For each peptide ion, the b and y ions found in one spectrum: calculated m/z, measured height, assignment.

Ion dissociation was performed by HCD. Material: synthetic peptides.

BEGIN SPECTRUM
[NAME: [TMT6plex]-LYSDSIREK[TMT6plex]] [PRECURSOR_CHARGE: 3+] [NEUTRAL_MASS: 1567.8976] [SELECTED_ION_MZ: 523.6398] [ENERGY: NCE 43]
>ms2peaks
m/z 253.163 (9) [y2^2],
m/z 343.254 (70) [b1],
m/z 376.276 (63) [y1],
m/z 431.271 (30) [y5^2],
m/z 505.318 (50) [y2],
m/z 506.318 (39) [b2],
m/z 532.801 (5) [b7^2],
m/z 593.350 (18) [b3],
m/z 708.377 (100) [b4],
m/z 795.409 (25) [b5],
m/z 908.493 (7) [b6]
END SPECTRUM

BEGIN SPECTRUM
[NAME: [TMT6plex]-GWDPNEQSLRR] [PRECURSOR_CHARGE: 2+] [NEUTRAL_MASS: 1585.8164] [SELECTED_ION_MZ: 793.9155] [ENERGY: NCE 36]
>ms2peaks
m/z 175.119 (35) [y1],
m/z 287.192 (7) [b1],
m/z 331.220 (1) [y2],
m/z 473.271 (7) [b2],
m/z 500.270 (24) [y8^2],
m/z 588.298 (100) [b3],
m/z 659.395 (3) [y5],
m/z 706.860 (7) [b10^2],
m/z 799.394 (3) [b5],
m/z 928.436 (5) [b6],
m/z 999.533 (41) [y8],
m/z 1056.495 (3) [b7],
m/z 1143.527 (2) [b8],
m/z 1256.611 (3) [b9],
m/z 1412.712 (8) [b10]
END SPECTRUM

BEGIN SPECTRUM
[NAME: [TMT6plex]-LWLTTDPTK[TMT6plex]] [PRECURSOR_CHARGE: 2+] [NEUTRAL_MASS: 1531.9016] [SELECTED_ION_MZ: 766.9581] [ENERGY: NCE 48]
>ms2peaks
m/z 343.254 (100) [b1],
m/z 376.276 (35) [y1],
m/z 477.323 (11) [y2],
m/z 529.334 (28) [b2],
m/z 574.376 (40) [y3],
m/z 642.418 (8) [b3],
m/z 689.403 (1) [y4],
m/z 743.465 (2) [b4],
m/z 959.540 (1) [b6]
END SPECTRUM

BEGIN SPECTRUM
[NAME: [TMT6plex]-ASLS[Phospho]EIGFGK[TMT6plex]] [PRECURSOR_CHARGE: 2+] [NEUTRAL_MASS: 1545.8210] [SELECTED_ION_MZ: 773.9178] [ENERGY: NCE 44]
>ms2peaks
m/z 301.207 (100) [b1],
m/z 376.276 (67) [y1],
m/z 388.239 (93) [b2],
m/z 433.297 (64) [y2],
m/z 501.323 (20) [b3],
m/z 580.366 (26) [y3],
m/z 637.387 (63) [y4],
m/z 750.471 (23) [y5],
m/z 879.514 (5) [y6]
END SPECTRUM

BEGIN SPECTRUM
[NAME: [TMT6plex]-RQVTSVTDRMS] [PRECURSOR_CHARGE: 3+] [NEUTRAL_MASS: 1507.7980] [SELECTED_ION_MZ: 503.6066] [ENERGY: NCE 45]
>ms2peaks
m/z 106.050 (27) [y1],
m/z 193.639 (60) [b1^2],
m/z 237.090 (17) [y2],
m/z 257.669 (40) [b2^2],
m/z 307.203 (16) [b3^2],
m/z 357.727 (11) [b4^2],
m/z 386.271 (56) [b1],
m/z 393.191 (90) [y3],
m/z 401.243 (90) [b5^2],
m/z 450.777 (33) [b6^2],
m/z 501.301 (14) [b7^2],
m/z 508.218 (23) [y4],
m/z 558.814 (100) [b8^2],
m/z 609.266 (70) [y5],
m/z 708.334 (40) [y6],
m/z 795.367 (51) [y7],
m/z 801.478 (19) [b5],
m/z 896.414 (33) [y8],
m/z 995.483 (14) [y9]
END SPECTRUM

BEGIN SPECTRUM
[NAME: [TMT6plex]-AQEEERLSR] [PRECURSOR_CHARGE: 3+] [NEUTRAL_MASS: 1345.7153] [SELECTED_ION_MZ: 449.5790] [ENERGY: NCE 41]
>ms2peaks
m/z 175.119 (100) [y1],
m/z 262.151 (68) [y2],
m/z 266.172 (47) [y4^2],
m/z 301.207 (80) [b1],
m/z 330.693 (83) [y5^2],
m/z 375.235 (87) [y3],
m/z 395.214 (16) [y6^2],
m/z 429.266 (91) [b2],
m/z 486.751 (21) [b6^2],
m/z 531.336 (9) [y4],
m/z 558.308 (77) [b3],
m/z 687.351 (37) [b4],
m/z 816.394 (14) [b5]
END SPECTRUM

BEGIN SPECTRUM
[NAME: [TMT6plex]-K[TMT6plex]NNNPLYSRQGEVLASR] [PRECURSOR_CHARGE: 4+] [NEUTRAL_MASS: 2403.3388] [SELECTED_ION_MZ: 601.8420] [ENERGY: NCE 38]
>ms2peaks
m/z 175.119 (53) [y1],
m/z 262.151 (7) [y2],
m/z 294.218 (13) [b1^2],
m/z 333.188 (13) [y3],
m/z 351.239 (10) [b2^2],
m/z 408.261 (32) [b3^2],
m/z 446.272 (21) [y4],
m/z 465.282 (100) [b4^2],
m/z 492.604 (2) [y13^3],
m/z 508.286 (2) [y9^2],
m/z 513.808 (12) [b5^2],
m/z 515.968 (13) [b9^3],
m/z 545.341 (25) [y5],
m/z 551.802 (6) [y10^2],
m/z 558.654 (2) [b10^3],
m/z 570.351 (42) [b6^2],
m/z 577.662 (3) [b11^3],
m/z 587.428 (2) [b1],
m/z 620.676 (37) [b12^3],
m/z 633.333 (16) [y11^2],
m/z 651.882 (13) [b7^2],
m/z 653.699 (14) [b13^3],
m/z 674.383 (6) [y6],
m/z 689.875 (8) [y12^2],
m/z 691.393 (17) [b14^3],
m/z 695.398 (9) [b8^2],
m/z 701.471 (2) [b2],
m/z 715.072 (11) [b15^3],
m/z 731.405 (20) [y7],
m/z 738.402 (53) [y13^2],
m/z 744.083 (17) [b16^3],
m/z 773.449 (5) [b9^2],
m/z 795.423 (8) [y14^2],
m/z 815.514 (2) [b3],
m/z 852.445 (6) [y15^2],
m/z 859.463 (13) [y8],
m/z 909.466 (5) [y16^2],
m/z 929.557 (4) [b4],
m/z 930.510 (6) [b12^2],
m/z 980.044 (4) [b13^2]
END SPECTRUM

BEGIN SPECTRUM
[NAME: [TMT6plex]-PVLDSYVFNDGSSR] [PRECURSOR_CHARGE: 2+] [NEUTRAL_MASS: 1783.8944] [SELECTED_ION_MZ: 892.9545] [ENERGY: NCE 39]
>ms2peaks
m/z 175.119 (19) [y1],
m/z 262.151 (4) [y2],
m/z 327.223 (3) [b1],
m/z 349.183 (1) [y3],
m/z 406.204 (100) [y4],
m/z 426.291 (27) [b2],
m/z 521.231 (4) [y5],
m/z 539.375 (9) [b3],
m/z 635.274 (3) [y6],
m/z 654.402 (32) [b4],
m/z 741.434 (13) [b5],
m/z 782.343 (4) [y7],
m/z 881.411 (3) [y8],
m/z 904.498 (14) [b6],
m/z 1003.566 (9) [b7],
m/z 1044.474 (2) [y9],
m/z 1131.506 (20) [y10],
m/z 1150.635 (2) [b8],
m/z 1246.533 (5) [y11],
m/z 1359.618 (4) [y12],
m/z 1379.704 (2) [b10],
m/z 1458.686 (2) [y13],
m/z 1610.790 (2) [b13]
END SPECTRUM

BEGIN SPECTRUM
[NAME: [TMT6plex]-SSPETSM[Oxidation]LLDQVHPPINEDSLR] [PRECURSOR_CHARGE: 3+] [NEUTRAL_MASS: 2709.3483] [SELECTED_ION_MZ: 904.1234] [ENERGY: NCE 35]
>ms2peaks
m/z 175.119 (16) [y1],
m/z 288.203 (2) [y2],
m/z 317.202 (8) [b1],
m/z 375.235 (25) [y3],
m/z 404.234 (14) [b2],
m/z 472.246 (4) [y8^2],
m/z 490.262 (7) [y4],
m/z 520.772 (25) [y9^2],
m/z 589.302 (3) [y10^2],
m/z 619.305 (3) [y5],
m/z 630.330 (13) [b4],
m/z 731.377 (13) [b5],
m/z 733.348 (8) [y6],
m/z 818.409 (13) [b6],
m/z 846.432 (6) [y7],
m/z 873.463 (5) [y15^2],
m/z 884.443 (4) [b14^2],
m/z 943.484 (29) [y8],
m/z 965.445 (14) [b7],
m/z 1040.537 (100) [y9],
m/z 1078.529 (10) [b8],
m/z 1177.596 (20) [y10],
m/z 1191.613 (3) [b9],
m/z 1276.664 (4) [y11],
m/z 1306.640 (5) [b10],
m/z 1404.723 (2) [y12],
m/z 1434.698 (4) [b11],
m/z 1519.750 (3) [y13],
m/z 1533.767 (2) [b12]
END SPECTRUM

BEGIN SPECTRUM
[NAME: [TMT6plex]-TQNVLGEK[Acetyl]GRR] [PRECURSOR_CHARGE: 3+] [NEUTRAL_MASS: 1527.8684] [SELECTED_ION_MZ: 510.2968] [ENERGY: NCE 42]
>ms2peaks
m/z 166.114 (1) [y2^2],
m/z 175.119 (43) [y1],
m/z 194.624 (2) [y3^2],
m/z 279.677 (20) [y4^2],
m/z 331.220 (16) [y2],
m/z 344.198 (2) [y5^2],
m/z 372.709 (7) [y6^2],
m/z 388.242 (4) [y3],
m/z 429.251 (4) [y7^2],
m/z 459.276 (49) [b2],
m/z 535.807 (2) [y9^2],
m/z 558.347 (5) [y4],
m/z 573.319 (100) [b3],
m/z 599.836 (2) [y10^2],
m/z 672.388 (30) [b4],
m/z 687.390 (60) [y5],
m/z 744.411 (10) [y6],
m/z 785.472 (4) [b5],
m/z 842.493 (7) [b6],
m/z 857.495 (4) [y7],
m/z 971.536 (2) [b7]
END SPECTRUM

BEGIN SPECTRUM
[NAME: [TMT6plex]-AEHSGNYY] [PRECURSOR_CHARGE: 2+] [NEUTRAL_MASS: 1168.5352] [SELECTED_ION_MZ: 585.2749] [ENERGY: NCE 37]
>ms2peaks
m/z 182.081 (9) [y1],
m/z 301.207 (6) [b1],
m/z 327.674 (41) [b4^2],
m/z 345.145 (9) [y2],
m/z 356.185 (44) [b5^2],
m/z 413.206 (100) [b6^2],
m/z 430.250 (64) [b2],
m/z 494.738 (11) [b7^2],
m/z 567.309 (52) [b3],
m/z 654.341 (16) [b4],
m/z 711.362 (16) [b5],
m/z 825.405 (37) [b6]
END SPECTRUM

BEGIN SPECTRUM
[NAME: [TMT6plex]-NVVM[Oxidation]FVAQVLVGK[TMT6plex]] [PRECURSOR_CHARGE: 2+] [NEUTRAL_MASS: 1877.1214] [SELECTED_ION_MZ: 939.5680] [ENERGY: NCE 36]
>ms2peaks
m/z 344.213 (74) [b1],
m/z 376.276 (33) [y1],
m/z 433.297 (100) [y2],
m/z 443.282 (92) [b2],
m/z 532.366 (52) [y3],
m/z 542.350 (81) [b3],
m/z 645.450 (58) [y4],
m/z 689.385 (25) [b4],
m/z 718.431 (26) [y11^2],
m/z 744.518 (29) [y5],
m/z 836.454 (25) [b5],
m/z 872.577 (26) [y6],
m/z 935.522 (19) [b6],
m/z 943.614 (53) [y7],
m/z 1006.559 (18) [b7],
m/z 1042.682 (24) [y8],
m/z 1134.618 (15) [b8],
m/z 1189.751 (21) [y9],
m/z 1233.686 (10) [b9],
m/z 1336.786 (4) [y10],
m/z 1346.770 (9) [b10],
m/z 1435.854 (2) [y11],
m/z 1445.839 (3) [b11]
END SPECTRUM

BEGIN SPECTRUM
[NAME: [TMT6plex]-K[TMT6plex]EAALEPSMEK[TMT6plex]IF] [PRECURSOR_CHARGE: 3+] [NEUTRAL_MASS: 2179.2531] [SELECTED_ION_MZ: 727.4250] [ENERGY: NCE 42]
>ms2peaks
m/z 166.086 (3) [y1],
m/z 279.170 (1) [y2],
m/z 294.218 (8) [b1^2],
m/z 358.739 (69) [b2^2],
m/z 394.258 (87) [b3^2],
m/z 429.776 (100) [b4^2],
m/z 486.318 (34) [b5^2],
m/z 550.839 (30) [b6^2],
m/z 587.428 (13) [b1],
m/z 599.366 (7) [b7^2],
m/z 636.428 (17) [y3],
m/z 642.882 (5) [b8^2],
m/z 716.471 (14) [b2],
m/z 765.471 (10) [y4],
m/z 772.923 (1) [b10^2],
m/z 787.508 (22) [b3],
m/z 858.545 (25) [b4],
m/z 896.511 (6) [y5],
m/z 971.629 (8) [b5],
m/z 983.543 (7) [y6],
m/z 1080.596 (14) [y7],
m/z 1100.672 (10) [b6],
m/z 1209.639 (1) [y8]
END SPECTRUM

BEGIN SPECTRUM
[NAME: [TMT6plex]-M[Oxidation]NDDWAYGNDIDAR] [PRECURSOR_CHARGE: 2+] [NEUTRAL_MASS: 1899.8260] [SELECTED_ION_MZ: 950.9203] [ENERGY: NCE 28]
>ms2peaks
m/z 175.119 (10) [y1],
m/z 246.156 (100) [y2],
m/z 361.183 (4) [y3],
m/z 377.206 (5) [b1],
m/z 474.267 (25) [y4],
m/z 491.249 (1) [b2],
m/z 589.294 (1) [y5],
m/z 606.275 (10) [b3],
m/z 721.302 (16) [b4],
m/z 760.358 (5) [y7],
m/z 907.382 (4) [b5],
m/z 923.422 (6) [y8],
m/z 978.419 (7) [b6],
m/z 994.459 (5) [y9],
m/z 1141.482 (3) [b7],
m/z 1180.538 (19) [y10],
m/z 1295.565 (8) [y11],
m/z 1427.573 (3) [b10],
m/z 1524.635 (2) [y13],
m/z 1655.685 (4) [b12]
END SPECTRUM